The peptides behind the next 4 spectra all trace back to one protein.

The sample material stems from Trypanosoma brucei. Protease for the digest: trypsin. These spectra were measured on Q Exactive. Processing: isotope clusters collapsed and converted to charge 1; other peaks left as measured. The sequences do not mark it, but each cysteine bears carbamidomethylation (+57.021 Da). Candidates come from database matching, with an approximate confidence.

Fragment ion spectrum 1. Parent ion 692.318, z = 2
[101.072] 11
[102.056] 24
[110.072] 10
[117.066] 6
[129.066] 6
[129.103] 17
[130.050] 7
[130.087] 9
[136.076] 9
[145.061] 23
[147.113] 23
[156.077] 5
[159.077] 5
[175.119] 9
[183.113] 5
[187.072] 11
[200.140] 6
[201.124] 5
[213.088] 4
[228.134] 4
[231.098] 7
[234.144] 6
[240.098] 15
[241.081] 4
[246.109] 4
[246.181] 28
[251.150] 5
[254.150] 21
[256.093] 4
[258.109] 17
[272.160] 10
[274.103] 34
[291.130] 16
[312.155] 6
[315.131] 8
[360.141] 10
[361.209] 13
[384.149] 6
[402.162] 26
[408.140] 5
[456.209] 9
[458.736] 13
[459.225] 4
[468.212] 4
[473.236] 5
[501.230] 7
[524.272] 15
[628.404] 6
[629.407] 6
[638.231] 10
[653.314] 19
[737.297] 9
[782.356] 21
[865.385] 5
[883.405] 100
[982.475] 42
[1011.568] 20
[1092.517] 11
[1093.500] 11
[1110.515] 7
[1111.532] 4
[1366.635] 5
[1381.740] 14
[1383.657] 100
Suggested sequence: SGEQVTEEYDVK
Confidence in the match: 0.99
Peak assignments:
[101.072] 11 = imm. Q
[102.056] 24 = imm. E
[110.072] 10 = none
[117.066] 6 = a(2)
[129.066] 6 = none
[129.103] 17 = y(1)-H2O
[130.050] 7 = none
[130.087] 9 = y(1)-NH3
[136.076] 9 = imm. Y
[145.061] 23 = b(2)
[147.113] 23 = y(1)
[156.077] 5 = none
[159.077] 5 = internal GE-CO
[175.119] 9 = none
[183.113] 5 = internal VT-H2O
[187.072] 11 = internal GE
[200.140] 6 = internal QV-CO
[201.124] 5 = internal VT
[213.088] 4 = internal TE-H2O
[228.134] 4 = internal QV
[231.098] 7 = internal TE
[234.144] 6 = none
[240.098] 15 = internal EQ-H2O
[241.081] 4 = none
[246.109] 4 = a(3)
[246.181] 28 = y(2)
[251.150] 5 = none
[254.150] 21 = none
[256.093] 4 = b(3)-H2O
[258.109] 17 = internal EQ
[272.160] 10 = none
[274.103] 34 = b(3)
[291.130] 16 = none
[312.155] 6 = none
[315.131] 8 = internal GEQ
[360.141] 10 = internal TEE
[361.209] 13 = y(3)
[384.149] 6 = b(4)-H2O
[402.162] 26 = b(4)
[408.140] 5 = internal EYD
[456.209] 9 = none
[458.736] 13 = none
[459.225] 4 = none
[468.212] 4 = none
[473.236] 5 = a(5)
[501.230] 7 = b(5)
[524.272] 15 = y(4)
[628.404] 6 = none
[629.407] 6 = none
[638.231] 10 = none
[653.314] 19 = y(5)
[737.297] 9 = none
[782.356] 21 = y(6)
[865.385] 5 = none
[883.405] 100 = y(7)
[982.475] 42 = y(8)
[1011.568] 20 = none
[1092.517] 11 = y(9)-H2O
[1093.500] 11 = y(9)-NH3
[1110.515] 7 = none
[1111.532] 4 = none
[1366.635] 5 = none
[1381.740] 14 = none
[1383.657] 100 = none

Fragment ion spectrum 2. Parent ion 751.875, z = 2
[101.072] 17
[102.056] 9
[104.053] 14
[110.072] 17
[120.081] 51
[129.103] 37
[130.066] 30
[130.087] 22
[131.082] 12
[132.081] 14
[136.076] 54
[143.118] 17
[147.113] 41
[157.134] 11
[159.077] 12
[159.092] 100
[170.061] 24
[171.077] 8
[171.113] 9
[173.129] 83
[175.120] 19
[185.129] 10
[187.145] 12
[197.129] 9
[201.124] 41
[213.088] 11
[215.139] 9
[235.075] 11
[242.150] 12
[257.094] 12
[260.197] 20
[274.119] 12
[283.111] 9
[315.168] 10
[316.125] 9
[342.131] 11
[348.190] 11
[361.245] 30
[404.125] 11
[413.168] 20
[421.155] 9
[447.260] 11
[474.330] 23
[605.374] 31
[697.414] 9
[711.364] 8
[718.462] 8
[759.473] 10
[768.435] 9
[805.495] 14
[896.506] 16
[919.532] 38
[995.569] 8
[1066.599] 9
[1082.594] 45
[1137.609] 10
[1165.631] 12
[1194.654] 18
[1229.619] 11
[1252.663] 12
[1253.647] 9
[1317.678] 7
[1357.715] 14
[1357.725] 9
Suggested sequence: WSM[Oxidation]YNSIMLTLK
Confidence in the match: 0.99
Peak assignments:
[101.072] 17 = none
[102.056] 9 = none
[104.053] 14 = imm. M
[110.072] 17 = none
[120.081] 51 = none
[129.103] 37 = y(1)-H2O
[130.066] 30 = none
[130.087] 22 = y(1)-NH3
[131.082] 12 = none
[132.081] 14 = none
[136.076] 54 = imm. Y
[143.118] 17 = none
[147.113] 41 = y(1)
[157.134] 11 = none
[159.077] 12 = none
[159.092] 100 = imm. W
[170.061] 24 = none
[171.077] 8 = none
[171.113] 9 = none
[173.129] 83 = none
[175.120] 19 = none
[185.129] 10 = none
[187.145] 12 = none
[197.129] 9 = none
[201.124] 41 = none
[213.088] 11 = none
[215.139] 9 = none
[235.075] 11 = none
[242.150] 12 = none
[257.094] 12 = none
[260.197] 20 = y(2)
[274.119] 12 = b(2)
[283.111] 9 = none
[315.168] 10 = internal NSI
[316.125] 9 = none
[342.131] 11 = none
[348.190] 11 = none
[361.245] 30 = y(3)
[404.125] 11 = none
[413.168] 20 = none
[421.155] 9 = b(3)
[447.260] 11 = none
[474.330] 23 = y(4)
[605.374] 31 = y(5)
[697.414] 9 = none
[711.364] 8 = none
[718.462] 8 = y(6)
[759.473] 10 = none
[768.435] 9 = none
[805.495] 14 = y(7)
[896.506] 16 = none
[919.532] 38 = y(8)
[995.569] 8 = none
[1066.599] 9 = none
[1082.594] 45 = y(9)
[1137.609] 10 = none
[1165.631] 12 = y(10)-CH4SO
[1194.654] 18 = none
[1229.619] 11 = y(10)
[1252.663] 12 = y(11)-CH4SO
[1253.647] 9 = none
[1317.678] 7 = none
[1357.715] 14 = none
[1357.725] 9 = none

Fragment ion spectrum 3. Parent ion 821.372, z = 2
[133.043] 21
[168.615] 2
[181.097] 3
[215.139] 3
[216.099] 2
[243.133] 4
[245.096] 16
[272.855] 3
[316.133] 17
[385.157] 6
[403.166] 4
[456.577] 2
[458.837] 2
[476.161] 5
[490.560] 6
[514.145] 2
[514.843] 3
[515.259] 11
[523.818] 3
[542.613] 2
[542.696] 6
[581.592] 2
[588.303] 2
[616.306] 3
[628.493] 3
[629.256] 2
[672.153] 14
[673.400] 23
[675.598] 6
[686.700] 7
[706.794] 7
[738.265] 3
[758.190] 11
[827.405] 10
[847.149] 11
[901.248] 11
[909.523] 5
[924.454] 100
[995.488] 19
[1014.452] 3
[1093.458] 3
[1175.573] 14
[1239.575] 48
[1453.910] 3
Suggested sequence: ELCPM[Oxidation]APPNTPENR
Confidence in the match: 0.99
Peak assignments:
[133.043] 21 = imm. C(cam)
[168.615] 2 = none
[181.097] 3 = none
[215.139] 3 = a(2)
[216.099] 2 = internal NT
[243.133] 4 = b(2)
[245.096] 16 = internal PM[Oxidation]
[272.855] 3 = none
[316.133] 17 = internal PM[Oxidation]A
[385.157] 6 = b(3)-H2O
[403.166] 4 = b(3)
[456.577] 2 = none
[458.837] 2 = none
[476.161] 5 = internal CPM[Oxidation]A
[490.560] 6 = none
[514.145] 2 = none
[514.843] 3 = none
[515.259] 11 = y(4)
[523.818] 3 = none
[542.613] 2 = none
[542.696] 6 = none
[581.592] 2 = none
[588.303] 2 = none
[616.306] 3 = y(5)
[628.493] 3 = none
[629.256] 2 = none
[672.153] 14 = none
[673.400] 23 = none
[675.598] 6 = none
[686.700] 7 = none
[706.794] 7 = none
[738.265] 3 = none
[758.190] 11 = none
[827.405] 10 = y(7)
[847.149] 11 = none
[901.248] 11 = none
[909.523] 5 = none
[924.454] 100 = y(8)
[995.488] 19 = y(9)
[1014.452] 3 = none
[1093.458] 3 = none
[1175.573] 14 = none
[1239.575] 48 = y(11)
[1453.910] 3 = none

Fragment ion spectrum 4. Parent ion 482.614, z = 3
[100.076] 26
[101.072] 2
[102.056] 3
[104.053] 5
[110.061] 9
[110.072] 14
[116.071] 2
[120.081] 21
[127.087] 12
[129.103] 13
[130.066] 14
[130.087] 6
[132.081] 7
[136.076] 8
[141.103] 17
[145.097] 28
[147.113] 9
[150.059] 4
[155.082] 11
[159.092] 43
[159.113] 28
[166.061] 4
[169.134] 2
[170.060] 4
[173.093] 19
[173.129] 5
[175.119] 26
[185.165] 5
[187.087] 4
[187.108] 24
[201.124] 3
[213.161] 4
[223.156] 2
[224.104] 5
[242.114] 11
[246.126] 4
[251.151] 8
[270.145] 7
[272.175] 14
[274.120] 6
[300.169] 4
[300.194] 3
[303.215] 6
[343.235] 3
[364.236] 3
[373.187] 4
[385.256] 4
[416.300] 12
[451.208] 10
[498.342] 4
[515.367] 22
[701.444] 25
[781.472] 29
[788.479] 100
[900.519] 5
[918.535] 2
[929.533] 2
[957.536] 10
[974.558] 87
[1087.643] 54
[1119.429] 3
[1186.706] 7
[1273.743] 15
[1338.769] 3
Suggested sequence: ATSVLWSWVLKR
Confidence in the match: 0.99
Peak assignments:
[100.076] 26 = none
[101.072] 2 = none
[102.056] 3 = none
[104.053] 5 = none
[110.061] 9 = none
[110.072] 14 = none
[116.071] 2 = none
[120.081] 21 = none
[127.087] 12 = none
[129.103] 13 = none
[130.066] 14 = none
[130.087] 6 = none
[132.081] 7 = none
[136.076] 8 = none
[141.103] 17 = none
[145.097] 28 = a(2)
[147.113] 9 = none
[150.059] 4 = none
[155.082] 11 = b(2)-H2O
[159.092] 43 = imm. W
[159.113] 28 = internal SV-CO
[166.061] 4 = none
[169.134] 2 = none
[170.060] 4 = none
[173.093] 19 = b(2)
[173.129] 5 = none
[175.119] 26 = y(1)
[185.165] 5 = internal VL-CO
[187.087] 4 = none
[187.108] 24 = internal SV
[201.124] 3 = none
[213.161] 4 = internal VL
[223.156] 2 = none
[224.104] 5 = none
[242.114] 11 = b(3)-H2O
[246.126] 4 = internal WS-CO
[251.151] 8 = none
[270.145] 7 = none
[272.175] 14 = internal LW-CO
[274.120] 6 = internal WS
[300.169] 4 = internal LW
[300.194] 3 = internal SVL
[303.215] 6 = y(2)
[343.235] 3 = none
[364.236] 3 = none
[373.187] 4 = internal SWV
[385.256] 4 = none
[416.300] 12 = y(3)
[451.208] 10 = none
[498.342] 4 = y(4)-NH3
[515.367] 22 = y(4)
[701.444] 25 = y(5)
[781.472] 29 = none
[788.479] 100 = y(6)
[900.519] 5 = none
[918.535] 2 = none
[929.533] 2 = none
[957.536] 10 = y(7)-NH3
[974.558] 87 = y(7)
[1087.643] 54 = y(8)
[1119.429] 3 = none
[1186.706] 7 = y(9)
[1273.743] 15 = y(10)
[1338.769] 3 = none

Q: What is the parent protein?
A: Golgi/lysosome glycoprotein 1 (Tb08.26N11.310, Q581Z5).

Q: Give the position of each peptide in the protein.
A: SGEQVTEEYDVK (102-113), ATSVLWSWVLKR (358-369), ELCPMAPPNTPENR (418-431), WSMYNSIMLTLK (432-443).

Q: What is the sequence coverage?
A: Coverage: 50 of 616 residues, 8%.